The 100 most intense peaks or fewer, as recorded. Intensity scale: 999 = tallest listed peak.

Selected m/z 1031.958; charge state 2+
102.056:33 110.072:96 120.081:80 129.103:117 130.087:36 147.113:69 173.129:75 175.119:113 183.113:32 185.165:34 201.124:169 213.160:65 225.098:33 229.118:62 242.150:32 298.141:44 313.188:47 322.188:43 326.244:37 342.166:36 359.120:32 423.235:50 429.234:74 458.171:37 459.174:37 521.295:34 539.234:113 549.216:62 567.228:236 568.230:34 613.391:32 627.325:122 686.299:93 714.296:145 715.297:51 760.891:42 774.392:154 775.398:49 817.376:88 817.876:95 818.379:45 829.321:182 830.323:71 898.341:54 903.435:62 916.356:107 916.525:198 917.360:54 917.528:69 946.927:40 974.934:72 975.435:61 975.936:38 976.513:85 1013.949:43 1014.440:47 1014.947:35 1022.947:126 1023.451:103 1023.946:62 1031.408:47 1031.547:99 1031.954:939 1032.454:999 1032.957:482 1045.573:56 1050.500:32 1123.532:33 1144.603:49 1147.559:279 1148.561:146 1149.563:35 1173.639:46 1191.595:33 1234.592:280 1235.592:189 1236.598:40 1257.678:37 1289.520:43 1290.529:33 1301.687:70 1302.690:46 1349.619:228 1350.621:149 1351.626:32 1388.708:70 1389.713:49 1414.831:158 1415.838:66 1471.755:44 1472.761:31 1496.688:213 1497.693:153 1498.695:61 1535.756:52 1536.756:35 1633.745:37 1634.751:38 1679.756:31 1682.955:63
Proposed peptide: GGGGGGSHFDSPFEFGFTFR (confident, 99%)
Calculated monoisotopic mass: 2061.8969 Da | Protein: DnaJ homolog subfamily B member 6 (DNAJB6, O75190)
Fragment matches:
* 1032.454 = prec²⁺ iso1
* 1031.954 = prec²⁺
* 1032.957 = prec²⁺ iso2
* 1234.592 = y10
* 1147.559 = y9
* 567.228 = b8
* 1349.619 = y11
* 1496.688 = y12
* 1235.592 = y10 iso1
* 829.321 = b10
* 774.392 = y6
* 1497.693 = y12 iso1
* 1350.621 = y11 iso1
* 1148.561 = y9 iso1
* 714.296 = b9
* 1022.947 = prec-H2O²⁺
* 627.325 = y5
* 175.119 = y1
* 539.234 = a8
* 916.356 = b11
* 1023.451 = prec-H2O²⁺ iso1
* 110.072 = H immonium
* 817.876 = y13²⁺ iso1
* 686.299 = a9
* 817.376 = y13²⁺
* 120.081 = F immonium
* 974.934 = y18²⁺
* 830.323 = b10 iso1
* 903.435 = y7
* 549.216 = b8-H2O
* 1023.946 = prec-H2O²⁺ iso2
* 975.435 = y18²⁺ iso1
* 1498.695 = y12 iso2
* 898.341 = b11-H2O
* 917.360 = b11 iso1
* 715.297 = b9 iso1
* 423.235 = y3
* 775.398 = y6 iso1
* 818.379 = y13²⁺ iso2
* 1289.520 = b14
* 322.188 = y2
* 1236.598 = y10 iso2
* 975.936 = y18²⁺ iso2
* 1634.751 = y13 iso1
* 1633.745 = y13
* 1149.563 = y9 iso2
* 568.230 = b8 iso1
* 102.056 = E immonium
* 1290.529 = b14 iso1
* 225.098 = int SH
* 1050.500 = y8
* 1351.626 = y11 iso2

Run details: Species sampled: Homo sapiens. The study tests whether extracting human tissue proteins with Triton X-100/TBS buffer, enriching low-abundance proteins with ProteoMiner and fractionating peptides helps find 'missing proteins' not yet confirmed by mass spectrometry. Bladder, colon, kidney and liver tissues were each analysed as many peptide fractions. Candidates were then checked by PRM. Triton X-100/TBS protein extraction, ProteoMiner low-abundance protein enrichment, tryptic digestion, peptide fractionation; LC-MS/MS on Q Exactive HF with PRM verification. Sample conditions: material: bladder tissue; method: LC-MS/MS, Q Exactive HF. Which fragmentation method? HCD.